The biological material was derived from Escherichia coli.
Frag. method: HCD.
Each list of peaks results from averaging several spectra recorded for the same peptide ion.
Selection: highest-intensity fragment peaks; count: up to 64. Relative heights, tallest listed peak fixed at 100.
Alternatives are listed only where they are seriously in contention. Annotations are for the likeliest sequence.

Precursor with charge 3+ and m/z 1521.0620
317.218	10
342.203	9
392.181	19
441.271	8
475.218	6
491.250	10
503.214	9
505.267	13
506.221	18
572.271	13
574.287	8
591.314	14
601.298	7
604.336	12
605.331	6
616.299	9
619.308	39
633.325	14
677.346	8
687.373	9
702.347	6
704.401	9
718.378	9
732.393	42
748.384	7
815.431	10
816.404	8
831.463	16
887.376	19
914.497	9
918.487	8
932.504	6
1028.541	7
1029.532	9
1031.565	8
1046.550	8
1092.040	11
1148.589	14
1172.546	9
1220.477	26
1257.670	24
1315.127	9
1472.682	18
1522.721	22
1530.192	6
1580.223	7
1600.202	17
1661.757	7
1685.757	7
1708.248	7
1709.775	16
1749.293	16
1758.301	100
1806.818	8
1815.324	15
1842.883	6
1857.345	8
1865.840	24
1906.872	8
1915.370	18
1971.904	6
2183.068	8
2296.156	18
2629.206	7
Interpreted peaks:
y3: 317.22
y7: 677.35
y8: 748.38
y10: 918.49
y11: 1031.57
y13: 1257.67
y20: 2183.07
y20^2: 1092.04
y21: 2296.16
y21^2: 1148.59
y24: 2629.21
y24^2: 1315.13
y27^2: 1472.68
y28^2: 1530.19
y31^2: 1709.78
y32^2: 1758.30
y33^2: 1815.32
y34^2: 1865.84
y35^2: 1915.37
b4: 506.22
b5: 619.31
b6: 732.39
b7: 831.46
b8: 932.50
b9: 1046.55
y32-18^2: 1749.29
y33-17^2: 1806.82
y34-17^2: 1857.35
y35-17^2: 1906.87
b5-18: 601.30
b8-18: 914.50
b9-18: 1028.54
b9-17: 1029.53
a5: 591.31
a6: 704.40
int DLI: 342.20
int YDL: 392.18
int DLIV: 441.27
int PYVD: 475.22
int YDLI: 505.27
int PPYVD: 572.27
Potential peptides:
* VQYDLIVTNPPYVDAEDMSDLPNEYRHEPELGLASGTDGLK - near certain, 99%
PTMs: none; Formula: C200H306N50O70S; Bonds covered: 18 of 40; Protein match: Ribosomal protein uL3 glutamine methyltransferase (prmB, P39199); Position in protein: 199-239; Protein's organism: Escherichia coli